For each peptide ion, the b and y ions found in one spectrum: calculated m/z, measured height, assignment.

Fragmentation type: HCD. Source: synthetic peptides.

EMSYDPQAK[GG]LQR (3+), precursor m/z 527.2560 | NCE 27
MZ 175.119 rel_int 5 assignment y1, MZ 261.090 rel_int 3 assignment b2,
MZ 303.178 rel_int 5 assignment y2, MZ 329.703 rel_int 6 assignment y4^2,
MZ 365.222 rel_int 6 assignment y5^2, MZ 416.262 rel_int 11 assignment y3,
MZ 429.251 rel_int 2 assignment y6^2, MZ 477.778 rel_int 100 assignment y7^2,
MZ 535.291 rel_int 31 assignment y8^2, MZ 616.823 rel_int 10 assignment y9^2,
MZ 626.213 rel_int 2 assignment b5, MZ 658.399 rel_int 8 assignment y4,
MZ 660.339 rel_int 19 assignment y10^2, MZ 725.859 rel_int 1 assignment y11^2,
MZ 729.437 rel_int 13 assignment y5, MZ 857.495 rel_int 3 assignment y6,
MZ 954.548 rel_int 10 assignment y7, MZ 1069.575 rel_int 3 assignment y8

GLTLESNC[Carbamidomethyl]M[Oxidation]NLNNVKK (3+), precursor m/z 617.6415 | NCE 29
MZ 147.113 rel_int 12 assignment y1, MZ 171.113 rel_int 31 assignment b2,
MZ 272.160 rel_int 27 assignment b3, MZ 275.208 rel_int 16 assignment y2,
MZ 374.276 rel_int 4 assignment y3, MZ 488.319 rel_int 7 assignment y4,
MZ 488.766 rel_int 1 assignment y8^2, MZ 568.781 rel_int 9 assignment y9^2,
MZ 602.362 rel_int 17 assignment y5, MZ 625.803 rel_int 12 assignment y10^2,
MZ 669.319 rel_int 58 assignment y11^2, MZ 715.446 rel_int 7 assignment y6,
MZ 733.840 rel_int 100 assignment y12^2, MZ 790.382 rel_int 50 assignment y13^2,
MZ 829.489 rel_int 11 assignment y7, MZ 840.906 rel_int 66 assignment y14^2,
MZ 976.524 rel_int 5 assignment y8, MZ 1136.555 rel_int 4 assignment y9,
MZ 1250.598 rel_int 2 assignment y10, MZ 1337.630 rel_int 3 assignment y11,
MZ 1466.673 rel_int 2 assignment y12

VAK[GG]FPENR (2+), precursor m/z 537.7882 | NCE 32
MZ 171.113 rel_int 7 assignment b2, MZ 175.119 rel_int 4 assignment y1,
MZ 289.162 rel_int 13 assignment y2, MZ 413.251 rel_int 29 assignment b3,
MZ 418.204 rel_int 5 assignment y3, MZ 452.735 rel_int 18 assignment y6^2,
MZ 488.254 rel_int 11 assignment y7^2, MZ 515.257 rel_int 100 assignment y4,
MZ 560.319 rel_int 9 assignment b4, MZ 662.326 rel_int 91 assignment y5,
MZ 904.464 rel_int 29 assignment y6, MZ 975.501 rel_int 14 assignment y7

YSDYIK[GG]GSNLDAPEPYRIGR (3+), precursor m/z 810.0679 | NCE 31
MZ 175.119 rel_int 2 assignment y1, MZ 251.103 rel_int 9 assignment b2,
MZ 366.130 rel_int 29 assignment b3, MZ 381.224 rel_int 6 assignment y6^2,
MZ 494.272 rel_int 5 assignment y8^2, MZ 529.193 rel_int 10 assignment b4,
MZ 529.791 rel_int 53 assignment y9^2, MZ 587.304 rel_int 3 assignment y10^2,
MZ 642.277 rel_int 4 assignment b5, MZ 643.846 rel_int 3 assignment y11^2,
MZ 700.868 rel_int 5 assignment y12^2, MZ 744.384 rel_int 12 assignment y13^2,
MZ 761.442 rel_int 3 assignment y6, MZ 772.894 rel_int 100 assignment y14^2,
MZ 884.415 rel_int 5 assignment b6, MZ 893.963 rel_int 80 assignment y15^2,
MZ 950.505 rel_int 27 assignment y16^2, MZ 987.537 rel_int 1 assignment y8,
MZ 1032.037 rel_int 12 assignment y17^2, MZ 1058.574 rel_int 7 assignment y9,
MZ 1089.551 rel_int 9 assignment y18^2, MZ 1133.067 rel_int 6 assignment y19^2

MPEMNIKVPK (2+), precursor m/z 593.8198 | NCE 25
MZ 147.113 rel_int 4 assignment y1, MZ 229.101 rel_int 6 assignment b2,
MZ 244.166 rel_int 58 assignment y2, MZ 343.234 rel_int 10 assignment y3,
MZ 358.143 rel_int 10 assignment b3, MZ 471.329 rel_int 4 assignment y4,
MZ 472.241 rel_int 2 assignment b8^2, MZ 479.773 rel_int 8 assignment y8^2,
MZ 489.184 rel_int 3 assignment b4, MZ 520.767 rel_int 6 assignment b9^2,
MZ 528.299 rel_int 100 assignment y9^2, MZ 584.413 rel_int 2 assignment y5,
MZ 603.227 rel_int 3 assignment b5, MZ 698.456 rel_int 8 assignment y6,
MZ 716.311 rel_int 6 assignment b6, MZ 829.496 rel_int 10 assignment y7,
MZ 844.406 rel_int 10 assignment b7, MZ 943.474 rel_int 39 assignment b8,
MZ 958.539 rel_int 16 assignment y8, MZ 1055.592 rel_int 22 assignment y9

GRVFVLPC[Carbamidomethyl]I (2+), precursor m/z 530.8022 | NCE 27
MZ 132.102 rel_int 10 assignment y1, MZ 292.133 rel_int 11 assignment y2,
MZ 336.713 rel_int 3 assignment b6^2, MZ 385.240 rel_int 8 assignment b7^2,
MZ 389.185 rel_int 57 assignment y3, MZ 460.267 rel_int 3 assignment b4,
MZ 465.255 rel_int 3 assignment b8^2, MZ 502.269 rel_int 6 assignment y4,
MZ 559.335 rel_int 16 assignment b5, MZ 672.419 rel_int 100 assignment b6,
MZ 929.503 rel_int 14 assignment b8

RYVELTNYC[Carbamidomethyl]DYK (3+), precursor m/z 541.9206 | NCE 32
MZ 147.113 rel_int 14 assignment y1, MZ 274.645 rel_int 3 assignment b4^2,
MZ 310.176 rel_int 36 assignment y2, MZ 320.172 rel_int 6 assignment b2,
MZ 374.652 rel_int 3 assignment y5^2, MZ 381.711 rel_int 8 assignment b6^2,
MZ 419.240 rel_int 23 assignment b3, MZ 425.203 rel_int 10 assignment y3,
MZ 548.283 rel_int 100 assignment b4, MZ 585.234 rel_int 28 assignment y4,
MZ 661.367 rel_int 49 assignment b5, MZ 748.297 rel_int 28 assignment y5,
MZ 762.414 rel_int 11 assignment b6, MZ 862.340 rel_int 28 assignment y6,
MZ 876.457 rel_int 12 assignment b7, MZ 963.388 rel_int 12 assignment y7